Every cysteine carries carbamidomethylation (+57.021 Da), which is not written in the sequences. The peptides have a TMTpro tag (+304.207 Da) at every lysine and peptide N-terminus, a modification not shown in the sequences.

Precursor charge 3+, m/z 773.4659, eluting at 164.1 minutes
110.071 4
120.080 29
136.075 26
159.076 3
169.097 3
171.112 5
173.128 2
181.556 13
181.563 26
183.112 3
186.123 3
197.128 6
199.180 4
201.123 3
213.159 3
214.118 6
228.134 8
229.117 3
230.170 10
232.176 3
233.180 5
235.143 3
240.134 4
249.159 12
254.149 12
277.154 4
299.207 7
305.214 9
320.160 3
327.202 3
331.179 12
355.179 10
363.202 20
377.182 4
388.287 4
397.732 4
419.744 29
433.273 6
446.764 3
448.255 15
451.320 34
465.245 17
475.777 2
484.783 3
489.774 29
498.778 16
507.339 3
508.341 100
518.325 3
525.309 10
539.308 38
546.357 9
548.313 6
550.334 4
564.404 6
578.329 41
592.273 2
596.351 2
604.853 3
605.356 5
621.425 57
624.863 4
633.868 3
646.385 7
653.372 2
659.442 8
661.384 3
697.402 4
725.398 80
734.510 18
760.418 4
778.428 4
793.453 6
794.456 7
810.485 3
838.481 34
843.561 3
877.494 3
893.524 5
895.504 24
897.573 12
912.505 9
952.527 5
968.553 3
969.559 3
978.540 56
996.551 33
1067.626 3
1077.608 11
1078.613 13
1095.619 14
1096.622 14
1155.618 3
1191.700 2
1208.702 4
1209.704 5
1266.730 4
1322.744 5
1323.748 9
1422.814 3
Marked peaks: y1 +K at 451.320, y2 +G at 508.341, y3 +L at 621.425, y4 +I at 734.510, y5 +Y at 897.573, b1 +C at 465.245, b2 +I at 578.329, b3 +F at 725.398, b4 +L at 838.481, b5 +G at 895.504, b6 +T at 996.551, b7 +V at 1095.619, b8 +L at 1208.702, b10 +GG at 1322.744, b5-H2O at 877.494, b6-H2O at 978.540, b7-H2O at 1077.608, a2 at 550.334, a3 at 697.402, a4 at 810.485, a6 at 968.553, a7 at 1067.626, int GT at 159.076, int LG at 171.112, int TV-CO at 173.128, int TV-H2O at 183.112, int TV at 201.123, int VL at 213.159, int GGV at 214.118, int LGG at 228.134, int YI-CO at 249.159, int YI at 277.154, int GVY at 320.160, int VLGG at 327.202, int GGVY at 377.182, F immonium at 120.080, Y immonium at 136.075, cleaved tag at 305.214, a6 M+1 at 969.559, b7-H2O M+1 at 1078.613, b7 M+1 at 1096.622, b8 M+1 at 1209.704
Leading candidate: CIFLGTVLGGVYILGK
Match confidence: 0.99
Monoisotopic mass: 2317.3729 Da
Bond coverage: 14 of 15
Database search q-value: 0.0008
Source protein: Peroxisomal biogenesis factor 3 (PEX3, P56589)
Protein positions: 16-31

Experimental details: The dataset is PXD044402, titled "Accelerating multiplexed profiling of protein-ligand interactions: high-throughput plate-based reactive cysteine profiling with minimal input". The sample is from Homo sapiens. The study develops a plate-based, low-input, 18-plex TMT reactive cysteine profiling platform and uses it to screen electrophile libraries and covalent drugs for cysteine engagement in native human cell proteomes. Compound-treated lysates are labelled with a desthiobiotin iodoacetamide probe, multiplexed with TMT, enriched on streptavidin and analysed by LC-MS/MS. Conditions of this sample: strain: HEK293T; material: cell lysate; extract: DBIA-labelled cysteine peptides, streptavidin enrichment. enzyme=trypsin. The spectra come from Orbitrap Eclipse, and fragmentation was by HCD.